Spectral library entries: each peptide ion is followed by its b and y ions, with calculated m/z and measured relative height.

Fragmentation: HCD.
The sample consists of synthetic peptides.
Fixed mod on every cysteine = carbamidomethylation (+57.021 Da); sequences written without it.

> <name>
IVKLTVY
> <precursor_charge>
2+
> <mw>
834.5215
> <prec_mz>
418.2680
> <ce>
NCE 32
m/z & intensity & label \\
182.08 & 999 & y1 \\
213.16 & 140 & b2 \\
281.15 & 100 & y2 \\
341.25 & 120 & b3 \\
454.34 & 80 & b4 \\
495.28 & 30 & y4 \\
555.39 & 160 & b5 \\
623.38 & 380 & y5 \\
654.45 & 70 & b6 \\
722.44 & 160 & y6 \\

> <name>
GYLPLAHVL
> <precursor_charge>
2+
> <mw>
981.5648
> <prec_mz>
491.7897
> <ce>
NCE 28
m/z & intensity & label \\
132.10 & 80 & y1 \\
221.09 & 549 & b2 \\
231.17 & 20 & y2 \\
325.21 & 519 & y6^2 \\
334.18 & 80 & b3 \\
368.23 & 100 & y3 \\
381.75 & 100 & y7^2 \\
439.27 & 80 & y4 \\
463.28 & 30 & y8^2 \\
552.35 & 60 & y5 \\
649.40 & 999 & y6 \\
762.49 & 120 & y7 \\
851.48 & 30 & b8 \\

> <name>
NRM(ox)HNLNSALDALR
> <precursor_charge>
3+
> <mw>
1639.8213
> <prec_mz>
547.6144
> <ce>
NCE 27
m/z & intensity & label \\
175.12 & 70 & y1 \\
271.15 & 20 & b2 \\
278.13 & 90 & b4^2 \\
288.20 & 20 & y2 \\
294.18 & 20 & y5^2 \\
335.15 & 999 & b5^2 \\
359.24 & 220 & y3 \\
373.21 & 10 & y7^2 \\
391.69 & 559 & b6^2 \\
418.19 & 50 & b3 \\
448.71 & 539 & b7^2 \\
474.27 & 290 & y4 \\
492.23 & 300 & b8^2 \\
527.75 & 170 & b9^2 \\
543.80 & 30 & y10^2 \\
555.25 & 190 & b4 \\
584.29 & 60 & b10^2 \\
587.35 & 470 & y5 \\
641.80 & 120 & b11^2 \\
658.39 & 310 & y6 \\
669.29 & 80 & b5 \\
677.32 & 30 & b12^2 \\
733.86 & 10 & b13^2 \\
745.42 & 490 & y7 \\
782.37 & 60 & b6 \\
859.46 & 569 & y8 \\
896.42 & 20 & b7 \\
972.55 & 120 & y9 \\
1086.59 & 30 & y10 \\

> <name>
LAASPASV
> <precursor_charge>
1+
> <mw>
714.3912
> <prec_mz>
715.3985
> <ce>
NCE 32
m/z & intensity & label \\
185.13 & 110 & b2 \\
205.12 & 110 & y2 \\
256.17 & 90 & b3 \\
276.16 & 50 & y3 \\
343.20 & 100 & b4 \\
373.21 & 999 & y4 \\
440.25 & 60 & b5 \\
460.24 & 170 & y5 \\
511.29 & 70 & b6 \\
531.28 & 20 & y6 \\
598.32 & 50 & b7 \\

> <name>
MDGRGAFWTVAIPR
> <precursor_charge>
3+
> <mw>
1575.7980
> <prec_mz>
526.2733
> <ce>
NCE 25
m/z & intensity & label \\
175.12 & 20 & y1 \\
247.07 & 20 & b2 \\
272.17 & 110 & y2 \\
278.18 & 70 & y5^2 \\
328.71 & 40 & y6^2 \\
385.26 & 210 & y3 \\
421.75 & 20 & y7^2 \\
456.29 & 999 & y4 \\
461.21 & 110 & b8^2 \\
511.73 & 150 & b9^2 \\
555.36 & 519 & y5 \\
561.26 & 30 & b10^2 \\
588.26 & 40 & b6 \\
596.78 & 10 & b11^2 \\
656.41 & 360 & y6 \\
665.87 & 60 & y12^2 \\
723.39 & 110 & y13^2 \\
735.32 & 200 & b7 \\
842.49 & 30 & y7 \\
921.40 & 150 & b8 \\
1022.45 & 140 & b9 \\

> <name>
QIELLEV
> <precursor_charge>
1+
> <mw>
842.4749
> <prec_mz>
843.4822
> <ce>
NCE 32
m/z & intensity & label \\
242.15 & 430 & b2 \\
247.13 & 70 & y2 \\
360.21 & 60 & y3 \\
371.19 & 999 & b3 \\
473.30 & 20 & y4 \\
484.28 & 739 & b4 \\
597.36 & 180 & b5 \\
726.40 & 70 & b6 \\